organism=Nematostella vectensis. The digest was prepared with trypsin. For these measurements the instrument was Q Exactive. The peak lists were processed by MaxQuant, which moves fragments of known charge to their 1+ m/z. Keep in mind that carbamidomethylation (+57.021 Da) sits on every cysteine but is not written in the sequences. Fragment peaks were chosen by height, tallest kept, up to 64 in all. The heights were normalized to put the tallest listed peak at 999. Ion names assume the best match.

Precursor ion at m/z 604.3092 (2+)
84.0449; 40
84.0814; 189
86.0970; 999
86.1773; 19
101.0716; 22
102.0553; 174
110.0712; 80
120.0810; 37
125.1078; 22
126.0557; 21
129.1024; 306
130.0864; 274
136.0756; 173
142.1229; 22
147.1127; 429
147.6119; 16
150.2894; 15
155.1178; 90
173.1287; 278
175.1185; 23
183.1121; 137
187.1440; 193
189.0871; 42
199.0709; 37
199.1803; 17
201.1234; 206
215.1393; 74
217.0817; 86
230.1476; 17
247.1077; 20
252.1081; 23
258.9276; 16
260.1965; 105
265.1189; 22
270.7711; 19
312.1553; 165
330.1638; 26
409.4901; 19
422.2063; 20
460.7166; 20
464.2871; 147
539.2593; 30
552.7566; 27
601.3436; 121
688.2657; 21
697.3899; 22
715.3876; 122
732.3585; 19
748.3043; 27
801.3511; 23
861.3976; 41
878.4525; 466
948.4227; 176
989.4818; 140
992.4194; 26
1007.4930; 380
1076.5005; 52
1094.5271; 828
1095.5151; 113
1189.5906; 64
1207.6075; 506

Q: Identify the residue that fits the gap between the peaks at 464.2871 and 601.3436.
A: Between the peaks lies a gap of 137.0565, matching histidine (H), for which the residue mass is 137.0589.

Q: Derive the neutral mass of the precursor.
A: By the relation M = (m/z − 1.00728) × 2, M is 1206.604 Da.

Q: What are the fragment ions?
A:
* 147.1127 = y1 +K
* 260.1965 = y2 +L
* 464.2871 = y4 +GF
* 601.3436 = y5 +H
* 715.3876 = y6 +N
* 878.4525 = y7 +Y
* 1007.4930 = y8 +E
* 1094.5271 = y9 +S
* 201.1234 = b2 +LS
* 330.1638 = b3 +E
* 801.3511 = b7
* 948.4227 = b8 +F
* 129.1024 = y1-H2O
* 130.0864 = y1-NH3
* 989.4818 = y8-H2O
* 539.2593 = y9-NH3++
* 183.1121 = b2-H2O
* 312.1553 = b3-H2O
* 173.1287 = a2
* 1207.6075 = precursor
* 189.0871 = int SE-CO
* 199.0709 = int SE-H2O
* 217.0817 = int SE
* 252.1081 = int NH
* 84.0449 = imm. E-H2O
* 84.0814 = imm. K-NH3
* 86.0970 = imm. L/I
* 102.0553 = imm. E
* 110.0712 = imm. H
* 120.0810 = imm. F
* 136.0756 = imm. Y

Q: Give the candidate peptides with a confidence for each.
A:
1. LSEYNHGFLK - 0.99